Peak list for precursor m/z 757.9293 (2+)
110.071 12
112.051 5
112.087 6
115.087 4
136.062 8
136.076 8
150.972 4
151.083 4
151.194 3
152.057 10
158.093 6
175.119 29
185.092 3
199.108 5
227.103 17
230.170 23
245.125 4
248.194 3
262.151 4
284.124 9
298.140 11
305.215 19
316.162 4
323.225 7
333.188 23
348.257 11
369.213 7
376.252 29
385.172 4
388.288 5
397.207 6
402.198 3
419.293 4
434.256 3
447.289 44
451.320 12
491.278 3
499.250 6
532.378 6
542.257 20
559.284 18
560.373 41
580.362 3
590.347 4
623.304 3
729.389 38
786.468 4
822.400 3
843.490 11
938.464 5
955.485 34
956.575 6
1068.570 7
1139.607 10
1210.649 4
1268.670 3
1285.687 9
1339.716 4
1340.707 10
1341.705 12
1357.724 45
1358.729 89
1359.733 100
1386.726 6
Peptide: [TMTpro]-AALPEGLPEASR
How sure: 99%
Runners-up: none
Modified residues: a TMTpro tag on the N-terminus; Elemental formula: C60[13C]7H112N16[15N]2O21; Error: +1.0 ppm; Measured neutral mass: 1513.844 Da; Order not shown by the fragments: P4-E5, P8-E9
Labelled peaks:
110.071 12 <unknown>
112.051 5 <unknown>
112.087 6 <imm R-NH3>
115.087 4 <unknown>
136.062 8 <unknown>
136.076 8 <unknown>
150.972 4 <unknown>
151.083 4 <unknown>
151.194 3 <unknown>
152.057 10 <unknown>
158.093 6 <y1-NH3>
175.119 29 <y1>
185.092 3 <unknown>
199.108 5 <internal-PE-CO>
227.103 17 <internal-PE>
230.170 23 <unknown>
245.125 4 <y2-NH3>
248.194 3 <unknown>
262.151 4 <y2>
284.124 9 <internal-PEG>
298.140 11 <internal-PEA>
305.215 19 <tag ion>
316.162 4 <y3-NH3>
323.225 7 <unknown>
333.188 23 <y3>
348.257 11 <a1>
369.213 7 <unknown>
376.252 29 <b1>
385.172 4 <internal-PEAS>
388.288 5 <unknown>
397.207 6 <internal-LPEG>
402.198 3 <unknown>
419.293 4 <a2>
434.256 3 <unknown>
447.289 44 <b2>
451.320 12 <unknown>
491.278 3 <unknown>
499.250 6 <unknown>
532.378 6 <a3>
542.257 20 <y5-NH3>
559.284 18 <y5>
560.373 41 <b3>
580.362 3 <unknown>
590.347 4 <unknown>
623.304 3 <internal-PEGLPE>
729.389 38 <y7>
786.468 4 <b5>
822.400 3 <unknown>
843.490 11 <b6>
938.464 5 <y9-NH3>
955.485 34 <y9>
956.575 6 <b7>
1068.570 7 <y10>
1139.607 10 <y11>
1210.649 4 <unknown>
1268.670 3 <unknown>
1285.687 9 <unknown>
1339.716 4 <unknown>
1340.707 10 <unknown>
1341.705 12 <unknown>
1357.724 45 <unknown>
1358.729 89 <unknown>
1359.733 100 <unknown>
1386.726 6 <unknown>

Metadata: Organism(s): Homo sapiens. Digestion was done with trypsin. MS/MS on Orbitrap Exploris 480, fragmentation by HCD.